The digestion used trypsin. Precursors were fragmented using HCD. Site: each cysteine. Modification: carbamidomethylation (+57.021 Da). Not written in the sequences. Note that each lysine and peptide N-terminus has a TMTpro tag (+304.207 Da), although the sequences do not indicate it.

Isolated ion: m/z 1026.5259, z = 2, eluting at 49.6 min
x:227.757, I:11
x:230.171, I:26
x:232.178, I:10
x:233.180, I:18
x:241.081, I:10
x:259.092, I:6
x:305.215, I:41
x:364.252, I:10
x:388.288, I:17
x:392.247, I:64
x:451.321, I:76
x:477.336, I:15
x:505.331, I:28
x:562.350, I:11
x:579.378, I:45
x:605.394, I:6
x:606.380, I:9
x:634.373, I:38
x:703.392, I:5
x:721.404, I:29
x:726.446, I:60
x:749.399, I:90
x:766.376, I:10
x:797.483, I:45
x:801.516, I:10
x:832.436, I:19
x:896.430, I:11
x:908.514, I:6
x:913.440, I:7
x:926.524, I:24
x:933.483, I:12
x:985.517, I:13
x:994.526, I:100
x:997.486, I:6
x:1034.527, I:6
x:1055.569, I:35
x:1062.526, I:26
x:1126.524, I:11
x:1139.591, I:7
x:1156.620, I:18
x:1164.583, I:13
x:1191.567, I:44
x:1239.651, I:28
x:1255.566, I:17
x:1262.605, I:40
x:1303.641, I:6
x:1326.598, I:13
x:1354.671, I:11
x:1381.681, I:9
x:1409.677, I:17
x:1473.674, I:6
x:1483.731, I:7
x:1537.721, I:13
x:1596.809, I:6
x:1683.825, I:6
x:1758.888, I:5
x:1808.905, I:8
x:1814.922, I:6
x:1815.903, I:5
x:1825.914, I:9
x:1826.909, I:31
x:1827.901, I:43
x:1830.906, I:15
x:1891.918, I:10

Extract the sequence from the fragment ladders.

Precursor: m/z 1026.5259; charge: 2+; neutral mass: 2051.037 Da.

y series read C-terminus first; origin at water plus a proton (19.018):
y1 451.321: +432.303 = K(+304.21)
y2 579.378: +128.057 = Q
y3 726.446: +147.068 = F
y4 797.483: +71.037 = A
y5 926.524: +129.041 = E
y6 1055.569: +129.045 = E
y7 1156.620: +101.051 = T
y8 1303.641: +147.021 = M(+15.99)
Last y -> MH+ (whole peptide): 748.40 = a gap, not read here

b series, N-terminal residue first, counted from a proton (1.007):
b1 392.247: +391.240 = S with the terminal +304.21
b2 505.331: +113.084 = L/I
b3 634.373: +129.042 = E
b4 749.399: +115.026 = D
b5 896.430: +147.031 = M(+15.99)
b6 997.486: +101.056 = T
b7 1126.524: +129.038 = E
b8 1255.566: +129.042 = E
b9 1326.598: +71.032 = A
b10 1473.674: +147.076 = F
From the last b ion up to MH+ less water: 560.36 = possibly K(+304.21) + Q (order not shown)

The assignment is SIEDM[Oxidation]TEEAFQK, and calculation gives its mass as 2051.038 Da. The ladders do not distinguish L from I.

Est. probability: 99%
Identified fragments: int(EE-H2O) = 241.08, int(EE) = 259.09, tag ion = 305.22, a1+ = 364.25, b1+ = 392.25, y1+ = 451.32, a2+ = 477.34, b2+ = 505.33, y2-NH3+ = 562.35, y2+ = 579.38, a3+ = 606.38, b3+ = 634.37, a4+ = 721.40, y3+ = 726.45, b4+ = 749.40, y4+ = 797.48, b5-CH4SO+ = 832.44, b5+ = 896.43, y5-H2O+ = 908.51, y5+ = 926.52, b6-CH4SO+ = 933.48, prec-CH4SO++ = 994.53, b6+ = 997.49, y6+ = 1055.57, b7-CH4SO+ = 1062.53, b7+ = 1126.52, y7-NH3+ = 1139.59, y7+ = 1156.62, b8-CH4SO+ = 1191.57, y8-CH4SO+ = 1239.65, b8+ = 1255.57, b9-CH4SO+ = 1262.61, y8+ = 1303.64, b9+ = 1326.60, b10-CH4SO+ = 1409.68, b10+ = 1473.67, y10-CH4SO+ = 1483.73, y11-CH4SO+ = 1596.81